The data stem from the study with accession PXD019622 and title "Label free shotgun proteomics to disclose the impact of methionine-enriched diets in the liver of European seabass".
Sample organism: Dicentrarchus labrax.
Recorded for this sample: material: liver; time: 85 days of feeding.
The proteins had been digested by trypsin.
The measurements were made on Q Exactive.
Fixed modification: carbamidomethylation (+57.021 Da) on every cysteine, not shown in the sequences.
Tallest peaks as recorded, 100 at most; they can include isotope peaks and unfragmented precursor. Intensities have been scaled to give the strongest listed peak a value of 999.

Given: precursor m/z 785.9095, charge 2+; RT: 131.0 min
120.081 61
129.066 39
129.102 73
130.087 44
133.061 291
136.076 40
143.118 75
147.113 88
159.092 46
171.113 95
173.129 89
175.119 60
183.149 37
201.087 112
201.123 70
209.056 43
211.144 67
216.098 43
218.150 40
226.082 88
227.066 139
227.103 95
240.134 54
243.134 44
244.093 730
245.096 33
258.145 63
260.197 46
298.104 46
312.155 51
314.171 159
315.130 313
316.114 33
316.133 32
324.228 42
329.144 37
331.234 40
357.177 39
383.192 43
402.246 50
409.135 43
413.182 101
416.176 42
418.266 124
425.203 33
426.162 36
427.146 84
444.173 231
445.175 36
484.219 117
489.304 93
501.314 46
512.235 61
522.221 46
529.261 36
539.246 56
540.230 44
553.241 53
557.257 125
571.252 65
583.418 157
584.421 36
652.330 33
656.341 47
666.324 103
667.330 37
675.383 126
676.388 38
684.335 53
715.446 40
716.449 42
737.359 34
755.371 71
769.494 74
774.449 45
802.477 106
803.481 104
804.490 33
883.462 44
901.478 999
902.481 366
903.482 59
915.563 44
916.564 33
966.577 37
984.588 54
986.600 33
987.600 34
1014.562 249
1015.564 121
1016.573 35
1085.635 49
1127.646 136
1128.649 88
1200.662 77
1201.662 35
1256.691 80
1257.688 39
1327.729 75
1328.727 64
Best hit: DQAELLPEWASLAK
Confidence: high
Lower-ranked matches: none close
Chemical formula: C71H111N17O23 | Theoretical neutral mass: 1569.8039 Da | Cleavages seen: 11 of 13 | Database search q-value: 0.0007 | Taxon: Dicentrarchus labrax | Precursor neutral mass: 1569.804 Da | Termini: one end was not made by the enzyme | Order taken from the database: D1-Q2, P7-E8
Assigned peaks:
- y1, 147.113
- y2, 218.150
- y3, 331.234
- y4, 418.266
- y5, 489.304
- y6, 675.383
- y8, 901.478
- y9, 1014.562
- y10, 1127.646
- y11, 1256.691
- y12, 1327.729
- b2, 244.093
- b3, 315.130
- b4, 444.173
- b5, 557.257
- y1-H2O, 129.102
- y1-NH3, 130.087
- y2-NH3, 201.123
- y8-H2O, 883.462
- b2-H2O, 226.082
- b2-NH3, 227.066
- b3-NH3, 298.104
- b4-H2O, 426.162
- b4-NH3, 427.146
- b5-H2O, 539.246
- b5-NH3, 540.230
- b6-H2O, 652.330
- a2, 216.098
- a4, 416.176
- a5, 529.261
- internal LP-CO, 183.149
- internal AE, 201.087
- internal LP, 211.144
- internal PE, 227.103
- internal EL, 243.134
- internal AEL, 314.171
- internal LLP, 324.228
- internal QAE, 329.144
- internal PEW, 413.182
- internal PEWA, 484.219
- internal PEWAS, 571.252
- internal PEWASL, 684.335
- W immonium, 159.092
- b2 isotope, 245.096
- b3 isotope, 316.133
- b4 isotope, 445.175
- y6 isotope, 676.388
- y8 isotope, 902.481
- y8 2nd isotope, 903.482
- y9 isotope, 1015.564
- y9 2nd isotope, 1016.573
- y10 isotope, 1128.649
- y11 isotope, 1257.688
- y12 isotope, 1328.727